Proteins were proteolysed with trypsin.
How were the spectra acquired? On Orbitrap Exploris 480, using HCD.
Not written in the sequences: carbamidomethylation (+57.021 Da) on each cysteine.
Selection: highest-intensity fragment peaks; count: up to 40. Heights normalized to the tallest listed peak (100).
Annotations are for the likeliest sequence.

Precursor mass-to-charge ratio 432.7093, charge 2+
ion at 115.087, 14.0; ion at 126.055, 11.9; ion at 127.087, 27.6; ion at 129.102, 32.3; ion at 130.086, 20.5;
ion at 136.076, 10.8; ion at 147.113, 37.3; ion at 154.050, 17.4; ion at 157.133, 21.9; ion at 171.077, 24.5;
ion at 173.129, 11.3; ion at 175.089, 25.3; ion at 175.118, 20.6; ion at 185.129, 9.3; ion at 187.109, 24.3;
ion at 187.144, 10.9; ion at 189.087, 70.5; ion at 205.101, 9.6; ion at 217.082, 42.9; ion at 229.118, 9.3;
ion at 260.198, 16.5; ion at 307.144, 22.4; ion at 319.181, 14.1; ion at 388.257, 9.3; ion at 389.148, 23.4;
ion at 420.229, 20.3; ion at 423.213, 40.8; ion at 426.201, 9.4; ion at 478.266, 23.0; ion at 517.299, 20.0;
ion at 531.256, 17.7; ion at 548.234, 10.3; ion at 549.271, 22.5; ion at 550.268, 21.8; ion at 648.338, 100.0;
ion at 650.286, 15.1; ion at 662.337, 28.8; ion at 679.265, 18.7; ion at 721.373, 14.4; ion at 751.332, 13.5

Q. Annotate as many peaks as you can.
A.
- 147.113: y(1) +K
- 260.198: y(2) +L
- 388.257: y(3) +Q
- 517.299: y(4) +E
- 648.338: y(5) +M
- 217.082: b(2) +SE
- 129.102: y(1)-H2O
- 130.086: y(1)-NH3
- 189.087: a(2)
- 389.148: internal MEQ

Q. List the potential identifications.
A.
  SEMEQLK | 99%

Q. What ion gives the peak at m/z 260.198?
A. The signal at m/z 260.198 is annotated y(2): the last 2 residues (LK), charge 1+.